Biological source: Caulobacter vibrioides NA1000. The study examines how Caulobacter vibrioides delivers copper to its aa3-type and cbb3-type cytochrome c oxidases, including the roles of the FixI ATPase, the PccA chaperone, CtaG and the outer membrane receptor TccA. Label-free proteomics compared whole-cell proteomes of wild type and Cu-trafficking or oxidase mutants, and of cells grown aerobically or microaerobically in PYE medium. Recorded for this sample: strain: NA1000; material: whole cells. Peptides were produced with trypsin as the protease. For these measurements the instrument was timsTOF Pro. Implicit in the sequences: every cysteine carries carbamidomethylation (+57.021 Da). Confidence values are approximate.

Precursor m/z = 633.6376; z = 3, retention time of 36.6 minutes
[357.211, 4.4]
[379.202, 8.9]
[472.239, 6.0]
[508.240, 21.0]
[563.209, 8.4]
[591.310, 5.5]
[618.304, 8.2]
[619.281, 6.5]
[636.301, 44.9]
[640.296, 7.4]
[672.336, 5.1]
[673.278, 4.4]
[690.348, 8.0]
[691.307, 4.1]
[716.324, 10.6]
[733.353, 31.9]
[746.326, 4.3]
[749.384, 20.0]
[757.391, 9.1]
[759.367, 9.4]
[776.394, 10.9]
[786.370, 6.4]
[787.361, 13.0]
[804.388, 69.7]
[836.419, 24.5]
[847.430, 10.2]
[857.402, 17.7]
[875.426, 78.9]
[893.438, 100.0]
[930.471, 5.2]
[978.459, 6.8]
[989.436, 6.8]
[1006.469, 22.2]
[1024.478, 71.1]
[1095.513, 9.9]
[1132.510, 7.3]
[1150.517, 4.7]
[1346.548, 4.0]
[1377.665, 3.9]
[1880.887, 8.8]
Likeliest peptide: LKDDFNAAMGSLQETMK
Chance of being right: 0.99
Alternatives: none
Modifications: none | Elemental formula: C80H131N21O28S2 | Calculated mass: 1897.8914 Da | Precursor mass error: -0.2 ppm | Matched intensity: 83% | Bond coverage: 11 of 16 | Organism: Caulobacter vibrioides | Stretches of unproven order: L1-D3, F5-N6, T15-K17
Peak identities:
[357.211, 4.4] "b3"
[379.202, 8.9] "y3"
[472.239, 6.0] "b4"
[508.240, 21.0] "y4"
[563.209, 8.4] "n/a"
[591.310, 5.5] "n/a"
[618.304, 8.2] "n/a"
[619.281, 6.5] "y5-NH3"
[636.301, 44.9] "y5"
[640.296, 7.4] "n/a"
[672.336, 5.1] "n/a"
[673.278, 4.4] "n/a"
[690.348, 8.0] "n/a"
[691.307, 4.1] "n/a"
[716.324, 10.6] "b6-NH3"
[733.353, 31.9] "b6"
[746.326, 4.3] "n/a"
[749.384, 20.0] "y6"
[757.391, 9.1] "n/a"
[759.367, 9.4] "n/a"
[776.394, 10.9] "a7"
[786.370, 6.4] "b7-H2O"
[787.361, 13.0] "b7-NH3"
[804.388, 69.7] "b7"
[836.419, 24.5] "y7"
[847.430, 10.2] "a8"
[857.402, 17.7] "n/a"
[875.426, 78.9] "b8"
[893.438, 100.0] "y8"
[930.471, 5.2] "n/a"
[978.459, 6.8] "n/a"
[989.436, 6.8] "b9-NH3"
[1006.469, 22.2] "b9"
[1024.478, 71.1] "y9"
[1095.513, 9.9] "y10"
[1132.510, 7.3] "b11-H2O"
[1150.517, 4.7] "b11"
[1346.548, 4.0] "n/a"
[1377.665, 3.9] "n/a"
[1880.887, 8.8] "n/a"